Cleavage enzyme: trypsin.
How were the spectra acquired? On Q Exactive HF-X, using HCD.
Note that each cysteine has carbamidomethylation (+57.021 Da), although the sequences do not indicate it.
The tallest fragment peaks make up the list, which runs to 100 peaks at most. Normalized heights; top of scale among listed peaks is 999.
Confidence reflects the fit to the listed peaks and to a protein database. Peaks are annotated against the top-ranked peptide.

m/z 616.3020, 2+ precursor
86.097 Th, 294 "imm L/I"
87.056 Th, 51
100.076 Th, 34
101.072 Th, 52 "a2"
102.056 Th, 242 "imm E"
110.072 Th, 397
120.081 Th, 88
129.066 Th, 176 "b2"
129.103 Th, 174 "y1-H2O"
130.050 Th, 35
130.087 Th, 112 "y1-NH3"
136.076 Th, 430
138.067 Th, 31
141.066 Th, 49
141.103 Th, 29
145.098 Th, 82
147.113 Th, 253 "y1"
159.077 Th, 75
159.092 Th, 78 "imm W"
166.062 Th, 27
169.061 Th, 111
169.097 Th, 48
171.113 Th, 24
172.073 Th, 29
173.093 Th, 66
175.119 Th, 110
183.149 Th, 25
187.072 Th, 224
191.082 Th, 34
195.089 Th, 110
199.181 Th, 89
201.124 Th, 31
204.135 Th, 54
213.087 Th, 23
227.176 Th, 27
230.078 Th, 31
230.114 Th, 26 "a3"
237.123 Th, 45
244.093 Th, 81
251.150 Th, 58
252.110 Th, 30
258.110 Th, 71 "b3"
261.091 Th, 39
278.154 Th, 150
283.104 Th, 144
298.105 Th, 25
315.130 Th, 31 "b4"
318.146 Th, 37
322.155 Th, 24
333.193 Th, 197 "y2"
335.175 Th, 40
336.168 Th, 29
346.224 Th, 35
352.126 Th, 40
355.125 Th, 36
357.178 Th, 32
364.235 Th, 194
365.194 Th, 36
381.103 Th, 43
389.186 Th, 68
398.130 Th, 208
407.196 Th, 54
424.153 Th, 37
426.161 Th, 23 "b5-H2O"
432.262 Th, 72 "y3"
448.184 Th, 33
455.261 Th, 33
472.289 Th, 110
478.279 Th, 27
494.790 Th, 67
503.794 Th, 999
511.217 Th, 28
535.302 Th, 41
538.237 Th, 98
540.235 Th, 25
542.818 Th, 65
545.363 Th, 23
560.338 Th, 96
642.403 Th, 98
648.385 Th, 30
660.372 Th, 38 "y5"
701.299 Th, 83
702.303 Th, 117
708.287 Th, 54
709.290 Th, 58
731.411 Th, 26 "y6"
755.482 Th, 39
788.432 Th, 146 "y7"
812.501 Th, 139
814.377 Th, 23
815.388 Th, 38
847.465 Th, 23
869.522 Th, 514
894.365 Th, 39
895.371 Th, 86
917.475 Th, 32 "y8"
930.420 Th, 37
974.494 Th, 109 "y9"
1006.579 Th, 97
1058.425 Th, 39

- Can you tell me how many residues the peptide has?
  The peptide is 12 residues long.

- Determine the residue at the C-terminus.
  Lysine (K)

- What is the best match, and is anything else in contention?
  AGEGEGADIVWK 0.99
Another precursor seems to contribute: ILHGGLGIPTVR [z=2] - y1 175.119, b2 227.176, b3 364.235, y4 472.289, b5 478.279, b7 648.385, y7 755.482, y8 812.501, y9 869.522, y10 1006.579